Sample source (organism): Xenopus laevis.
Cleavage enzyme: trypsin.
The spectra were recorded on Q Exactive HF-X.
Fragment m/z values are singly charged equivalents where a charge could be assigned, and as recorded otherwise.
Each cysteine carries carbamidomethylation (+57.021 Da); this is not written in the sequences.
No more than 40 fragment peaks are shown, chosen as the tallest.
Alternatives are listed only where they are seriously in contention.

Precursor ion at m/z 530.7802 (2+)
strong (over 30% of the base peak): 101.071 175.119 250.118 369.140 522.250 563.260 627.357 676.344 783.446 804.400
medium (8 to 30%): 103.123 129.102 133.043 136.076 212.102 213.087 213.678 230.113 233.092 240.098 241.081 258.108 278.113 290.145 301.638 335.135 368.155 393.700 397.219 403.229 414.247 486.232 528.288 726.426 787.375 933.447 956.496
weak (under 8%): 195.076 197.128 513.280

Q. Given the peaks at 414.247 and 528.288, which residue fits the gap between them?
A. The spacing of 114.041 matches asparagine (N), whose residue mass is 114.043.

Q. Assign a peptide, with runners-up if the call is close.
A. NYGVVNPAAR
P(correct): 99%

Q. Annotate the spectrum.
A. 175.119 is y1, 414.247 is y4, 528.288 is y5, 627.357 is y6, 726.426 is y7, 783.446 is y8, 278.113 is b2, 335.135 is b3, 397.219 is y4-NH3, 250.118 is a2, 136.076 is imm. Y

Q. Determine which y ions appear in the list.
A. y1, y4, y5, y6, y7 and y8.

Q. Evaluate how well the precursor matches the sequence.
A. Referenced to the computed m/z of 530.7803, the error is -0.3 ppm.

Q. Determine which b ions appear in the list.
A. b2 and b3.